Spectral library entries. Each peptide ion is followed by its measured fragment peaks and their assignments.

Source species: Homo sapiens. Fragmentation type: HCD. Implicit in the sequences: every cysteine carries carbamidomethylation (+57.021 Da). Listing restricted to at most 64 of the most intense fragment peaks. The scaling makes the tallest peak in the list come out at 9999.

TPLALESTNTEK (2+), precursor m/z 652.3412
129.1023/2605 [y1-H2O]
130.0866/403 [y1-NH3]
136.0758/559
146.6901/263
147.1130/1842 [y1]
157.1333/712 [int LA-CO]
171.1132/3418 [a2]
173.0922/420
175.1198/547
177.4976/345
183.1496/878 [int PL-CO]
185.1288/961 [int LA]
185.1644/506
191.8434/351
199.1085/3789 [b2]
211.1439/1806 [int PL]
215.1399/470 [int LE-CO]
240.1342/882
243.1346/764 [int LE]
250.1550/398
258.1452/416 [y2-H2O]
271.2565/538
271.8964/383
276.1536/588 [y2]
281.0530/484
282.1818/2624 [int PLA]
294.1822/2307 [b3-H2O]
294.9525/2602
312.1927/4877 [b3]
341.0181/536
355.0700/4531
355.2332/658 [a4]
359.0292/1001
365.2203/1888 [b4-H2O]
383.2296/6376 [b4]
395.2666/543 [int PLAL]
415.0358/762
429.0878/1146
478.3040/1075 [b5-H2O]
491.2452/859 [y4]
496.3130/3112 [b5]
547.2989/596
572.1462/638
592.2903/667 [y5]
676.3483/680
679.3262/5209 [y6]
790.3641/590 [y7-H2O]
808.3685/9999 [y7]
921.4503/9438 [y8]
933.4605/578
978.9767/553
992.4896/6513 [y9]
1011.4990/554 [b10-NH3]
1046.5264/846
1105.5771/2534 [y10]
1131.9490/589
1174.4027/621
Reliability: confident, 99%

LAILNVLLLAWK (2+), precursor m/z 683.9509
130.0883/634 [y1-NH3]
147.1150/1398 [y1]
157.1359/4624 [a2]
159.0938/898 [W immonium]
185.1312/9735 [b2]
186.1266/455 [int NV-CO]
199.1835/2871 [int IL-CO]
214.1220/841 [int NV]
227.1786/2314 [int IL]
228.1375/1529 [int LN]
253.1947/2090
258.1277/525 [int AW]
288.1752/353
298.1600/392
298.2169/7079 [b3]
316.1680/517 [y2-NH3]
327.2073/3105 [int LNV]
333.1968/4348 [y2]
340.2647/773 [int LLL]
341.2240/1562 [int ILN]
367.2402/710
383.3066/715 [a4]
395.2274/687
395.2720/366
397.2900/409
398.2457/763
404.2350/4526 [y3]
411.3015/1404 [b4]
412.2524/637
423.2678/479
440.2932/3010 [int ILNV]
466.3074/633
480.3247/816
484.2986/608 [int LLAW]
494.3043/1180
508.3098/969
510.3772/454
511.3293/1653
517.3209/3764 [y4]
525.3475/406 [b5]
536.3527/1020
553.3795/2326
579.3956/881
596.4200/427 [a6]
607.3907/2191 [b6-NH3]
624.4167/3103 [b6]
630.4066/3610 [y5]
649.4405/459
666.4646/898
720.4764/1132 [b7-NH3]
737.5032/1500 [b7]
743.4920/7314 [y6]
810.4970/532
842.5618/3911 [y7]
850.5910/576 [b8]
939.5724/372 [y8-NH3]
956.6063/9999 [y8]
967.5616/413
1052.6654/487 [y9-NH3]
1069.6926/8437 [y9]
1080.6600/529
1182.7743/2084 [y10]
1253.8163/927 [y11]
1254.8234/968 [y11 M+1]
Reliability: confident, 99%

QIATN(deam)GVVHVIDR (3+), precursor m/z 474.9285
100.0765/766
101.0715/1576 [a1]
102.0556/881
110.0717/5068 [H immonium]
120.0811/8930
129.0660/2315
129.1024/3444
130.0866/1553
136.0758/2551
140.0707/696
145.0973/1277
147.1129/2130
158.0929/667 [y1-NH3]
169.1337/770
173.0923/1081
175.0869/1052
175.1191/6166 [y1]
183.1488/727
185.1651/1703
187.1441/1609
193.0972/2438
196.1446/3632
197.1287/3762
209.1409/1051
211.1436/593
213.1596/603
214.1549/2295 [a2]
215.1392/1460
221.0914/806
224.1396/774 [b2-H2O]
233.1650/843
235.1078/9999
237.1351/1687
242.1501/884 [b2]
263.1028/6142
272.1242/1153 [int N(deam)GV]
273.1195/1202 [y2-NH3]
290.1458/940 [y2]
295.1790/637 [b3-H2O]
320.1824/2868 [y5++]
333.1927/1582
336.2026/629 [int VVH]
357.2494/917
369.7155/838 [y6++]
376.1873/1199
403.2299/2433 [y3]
447.7621/1199 [y8++]
489.3027/876
502.2989/4387 [y4]
505.2760/1804 [y9++]
555.7983/721 [y10++]
568.2717/1045 [b6-H2O]
574.2950/7924
600.3332/691
617.3611/760
639.3571/4987 [y5]
667.3376/932 [b7-H2O]
687.3786/4448
708.2986/1256
730.4464/926
738.4250/2544 [y6]
766.4080/682 [b8-H2O]
837.3428/1068
1009.5413/1197 [y9]
Reliability: confident, 99%

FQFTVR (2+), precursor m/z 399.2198
110.0721/165
120.0813/9999 [F immonium]
126.0558/131
129.1030/649
130.0867/215
131.0500/223
136.0762/392
143.1181/906
144.0663/442
147.1132/203
157.0980/123
158.0933/237 [y1-NH3]
159.0654/380
165.1027/2235
167.0821/189
171.0762/125
171.1133/184
173.1288/209 [int TV-CO]
175.1195/2026 [y1]
180.9946/205
183.1135/206 [int TV-H2O]
185.0923/207
189.0874/182
199.0735/407
200.1398/472
201.1239/520 [int TV]
217.1349/170
231.1130/527
242.0815/804
244.1663/134
257.1611/563 [y2-NH3]
259.1077/709 [b2-NH3]
272.1728/181
274.1870/200 [y2]
276.1349/623 [b2]
284.0102/131
292.6862/136
294.5168/224
316.6795/505 [y5-H2O++]
329.1920/138
349.2278/175
358.2078/125 [y3-NH3]
375.2358/1128 [y3]
392.7438/728
440.2921/127
441.2714/1760
445.3157/379
466.2790/220
468.2662/210
478.2775/178
485.2949/148
504.2928/661 [y4-H2O]
505.2836/457 [y4-NH3]
514.8051/907
522.3050/5688 [y4]
524.3175/135
567.3395/427
584.3646/209
633.3386/1885 [y5-NH3]
650.3642/878 [y5]
658.4001/142
697.4478/129
767.4507/137
784.4831/392
Reliability: confident, 99%

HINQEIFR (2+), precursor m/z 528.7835
110.0715/7343 [H immonium]
120.0811/575 [F immonium]
129.1026/298
130.0866/124
136.0757/165
137.7832/103
138.0661/731
147.1129/133
158.0920/347 [y1-NH3]
166.0611/164
174.0656/137
175.1188/1440 [y1]
178.1338/2442
183.1125/344
190.0976/208
199.1070/152
201.1236/244
206.1288/596
213.9917/290
215.1374/197 [int EI-CO]
223.1551/9740 [a2]
226.0822/174
228.1323/151 [int IN]
229.1188/221
230.0805/131
234.1240/127
241.0825/139
243.1091/358 [int NQ]
243.1325/201 [int EI]
250.1668/147
251.1499/4599 [b2]
256.1433/168
284.0088/311
305.1600/572 [y2-NH3]
322.1869/272 [y2]
346.1836/135
347.1820/978 [b3-H2O]
372.1513/1063 [int NQE]
435.2692/1346 [y3]
478.1887/194
485.2343/695 [int INQE]
493.2528/176 [b4]
520.7748/195
564.3143/748 [y4]
566.5912/198
574.3008/264
623.2996/176
692.3712/916 [y5]
735.3754/231 [b6]
789.3863/2451 [y6-NH3]
806.4148/9999 [y6]
902.4847/223
919.4995/4091 [y7]
930.4620/272
931.4789/241
1075.3708/208
Reliability: confident, 99%